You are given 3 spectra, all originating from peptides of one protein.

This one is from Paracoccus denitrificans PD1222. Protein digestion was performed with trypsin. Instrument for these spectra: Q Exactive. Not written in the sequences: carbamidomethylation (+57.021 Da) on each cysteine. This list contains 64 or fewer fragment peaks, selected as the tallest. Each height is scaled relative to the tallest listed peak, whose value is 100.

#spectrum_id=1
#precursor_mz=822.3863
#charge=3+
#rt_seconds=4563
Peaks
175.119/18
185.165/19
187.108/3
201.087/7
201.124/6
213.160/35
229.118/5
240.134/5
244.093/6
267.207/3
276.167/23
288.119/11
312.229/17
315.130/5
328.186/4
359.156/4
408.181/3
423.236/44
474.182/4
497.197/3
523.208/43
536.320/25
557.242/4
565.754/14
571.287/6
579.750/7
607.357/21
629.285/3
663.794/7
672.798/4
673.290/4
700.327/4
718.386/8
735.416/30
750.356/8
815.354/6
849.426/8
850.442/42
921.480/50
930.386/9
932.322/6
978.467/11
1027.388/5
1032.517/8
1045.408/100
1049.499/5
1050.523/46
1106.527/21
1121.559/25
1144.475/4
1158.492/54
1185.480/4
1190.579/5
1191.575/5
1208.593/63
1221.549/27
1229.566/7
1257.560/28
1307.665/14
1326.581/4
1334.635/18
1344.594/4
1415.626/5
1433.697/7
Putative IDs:
- IGREDEDDDIVSAEADQALFTR, high, 99%
What each peak is: y1 = 175.119, int IV-CO = 185.165, int VS = 187.108, int AE = 201.087, int DI-CO = 201.124, int IV = 213.160, int DI = 229.118, int DQ = 244.093, y2 = 276.167, int SAE = 288.119, int ADQ = 315.130, int DIV = 328.186, int SAEA = 359.156, b7^2 = 408.181, y3 = 423.236, b9^2 = 523.208, y4 = 536.320, b5 = 571.287, b10^2 = 579.750, y5 = 607.357, b11^2 = 629.285, b12-H2O^2 = 663.794, b12^2 = 672.798, b6 = 700.327, y6-NH3 = 718.386, y6 = 735.416, b7 = 815.354, y7 = 850.442, y8 = 921.480, b8 = 930.386, y9-H2O = 1032.517, b9 = 1045.408, y9 = 1050.523, y10 = 1121.559, b10 = 1158.492, y11-H2O = 1190.579, y11-NH3 = 1191.575, y11 = 1208.593, a11 = 1229.566, b11 = 1257.560, y12 = 1307.665, b12-H2O = 1326.581, b12 = 1344.594, b13 = 1415.626

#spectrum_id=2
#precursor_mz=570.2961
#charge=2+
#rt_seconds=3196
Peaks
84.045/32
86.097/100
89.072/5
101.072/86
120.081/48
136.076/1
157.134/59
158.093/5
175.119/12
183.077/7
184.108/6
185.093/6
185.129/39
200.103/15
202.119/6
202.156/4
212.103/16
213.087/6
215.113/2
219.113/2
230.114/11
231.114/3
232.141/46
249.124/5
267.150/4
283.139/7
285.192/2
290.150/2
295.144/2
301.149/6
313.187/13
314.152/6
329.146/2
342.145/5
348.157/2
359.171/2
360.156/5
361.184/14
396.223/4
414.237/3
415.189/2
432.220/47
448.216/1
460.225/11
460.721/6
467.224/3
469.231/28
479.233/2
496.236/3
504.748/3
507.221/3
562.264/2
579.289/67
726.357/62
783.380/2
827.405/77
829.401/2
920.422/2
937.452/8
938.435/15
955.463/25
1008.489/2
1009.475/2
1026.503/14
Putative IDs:
- LAQTFFAEGR, high, 99%
What each peak is: E-H2O immonium = 84.045, L/I immonium = 86.097, Q immonium = 101.072, F immonium = 120.081, a2 = 157.134, y1-NH3 = 158.093, y1 = 175.119, b2 = 185.129, int AQ = 200.103, int QT-CO = 202.119, int QT-H2O = 212.103, y2-NH3 = 215.113, int FA = 219.113, int QT = 230.114, int TF-H2O = 231.114, y2 = 232.141, int TF = 249.124, int FF-CO = 267.150, int AQT-H2O = 283.139, a3 = 285.192, y5^2 = 290.150, int FF = 295.144, int AQT = 301.149, b3 = 313.187, int FAE = 348.157, y3 = 361.184, b4-H2O = 396.223, b4 = 414.237, y4 = 432.220, int AQTF = 448.216, y8-H2O^2 = 469.231, y9-H2O^2 = 504.748, y5-NH3 = 562.264, y5 = 579.289, y6 = 726.357, y7 = 827.405, y8-H2O = 937.452, y8-NH3 = 938.435, y8 = 955.463, y9-H2O = 1008.489, y9-NH3 = 1009.475, y9 = 1026.503

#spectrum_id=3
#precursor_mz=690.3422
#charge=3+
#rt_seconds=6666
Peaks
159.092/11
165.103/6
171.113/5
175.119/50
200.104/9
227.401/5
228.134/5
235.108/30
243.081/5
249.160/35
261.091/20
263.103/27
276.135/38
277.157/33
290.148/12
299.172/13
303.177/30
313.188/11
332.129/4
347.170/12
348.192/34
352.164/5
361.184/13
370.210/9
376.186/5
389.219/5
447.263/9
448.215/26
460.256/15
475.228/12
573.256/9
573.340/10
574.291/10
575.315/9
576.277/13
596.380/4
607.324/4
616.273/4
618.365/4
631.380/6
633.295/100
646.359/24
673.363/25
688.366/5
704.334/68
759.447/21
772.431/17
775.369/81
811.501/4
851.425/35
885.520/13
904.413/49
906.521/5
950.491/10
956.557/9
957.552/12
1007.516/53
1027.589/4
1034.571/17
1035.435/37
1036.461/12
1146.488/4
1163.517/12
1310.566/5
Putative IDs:
- LYAVQALFQMEAAGQSADR, high, 99%
What each peak is: int AV = 171.113, y1 = 175.119, int QA = 200.104, int VQ = 228.134, int YA = 235.108, int ME-H2O = 243.081, a2 = 249.160, int ME = 261.091, int FQ = 276.135, b2 = 277.157, y2 = 290.148, int AVQ = 299.172, int QAL = 313.188, int MEA = 332.129, b3 = 348.192, y3 = 361.184, int AVQA = 370.210, int LFQ = 389.219, b4 = 447.263, y4 = 448.215, int QALF = 460.256, y11-H2O^2 = 573.256, b5 = 575.315, y5 = 576.277, y6-NH3 = 616.273, a6 = 618.365, y6 = 633.295, b6 = 646.359, y7 = 704.334, b7 = 759.447, y8 = 775.369, y9 = 904.413, b8 = 906.521, b9 = 1034.571, y10 = 1035.435, y11-NH3 = 1146.488, y11 = 1163.517, y12 = 1310.566

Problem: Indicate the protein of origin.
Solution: Transcription antitermination protein NusB (nusB, A1B2A9).

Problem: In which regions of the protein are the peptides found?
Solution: LYAVQALFQMEAAGQSADR (26-44), IGREDEDDDIVSAEADQALFTR (54-75), LAQTFFAEGR (136-145).

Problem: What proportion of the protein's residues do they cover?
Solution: That is 51 of 166 residues, so 31%.